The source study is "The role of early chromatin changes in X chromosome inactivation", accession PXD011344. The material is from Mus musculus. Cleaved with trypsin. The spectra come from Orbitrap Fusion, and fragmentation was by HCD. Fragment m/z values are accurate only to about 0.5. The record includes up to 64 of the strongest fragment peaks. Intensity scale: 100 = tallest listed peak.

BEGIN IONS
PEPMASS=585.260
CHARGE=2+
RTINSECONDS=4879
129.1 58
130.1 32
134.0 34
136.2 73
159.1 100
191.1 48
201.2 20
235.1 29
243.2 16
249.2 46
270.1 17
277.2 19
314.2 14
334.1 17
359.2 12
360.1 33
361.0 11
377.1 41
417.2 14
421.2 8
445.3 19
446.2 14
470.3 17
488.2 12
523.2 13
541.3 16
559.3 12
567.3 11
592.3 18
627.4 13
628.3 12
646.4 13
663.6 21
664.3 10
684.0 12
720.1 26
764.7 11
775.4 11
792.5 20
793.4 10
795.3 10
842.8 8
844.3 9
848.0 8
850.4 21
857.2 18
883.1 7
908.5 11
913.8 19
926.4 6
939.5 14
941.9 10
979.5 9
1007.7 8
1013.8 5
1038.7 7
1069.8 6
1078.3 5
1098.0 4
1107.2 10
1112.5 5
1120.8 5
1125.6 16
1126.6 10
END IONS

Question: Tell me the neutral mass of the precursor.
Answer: Computed: 1168.505 Da. Method: (m/z − 1.00728) × 2.

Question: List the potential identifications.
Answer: SSLEAASFWGD
P(correct): 0.99
Not ruled out: none

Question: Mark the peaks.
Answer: 134.0 = y(1), 191.1 = y(2), 377.1 = y(3), 417.2 = b(4), 488.2 = b(5), 559.3 = b(6), 646.4 = b(7), 979.5 = b(9), 359.2 = y(3)-H2O, 664.3 = y(6)-H2O, 270.1 = b(3)-H2O, 470.3 = b(5)-H2O, 541.3 = b(6)-H2O, 775.4 = b(8)-H2O, 159.1 = imm(W)

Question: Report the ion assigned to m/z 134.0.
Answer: Assignment for m/z 134.0: y(1), i.e. the last residue (D), charge 1+.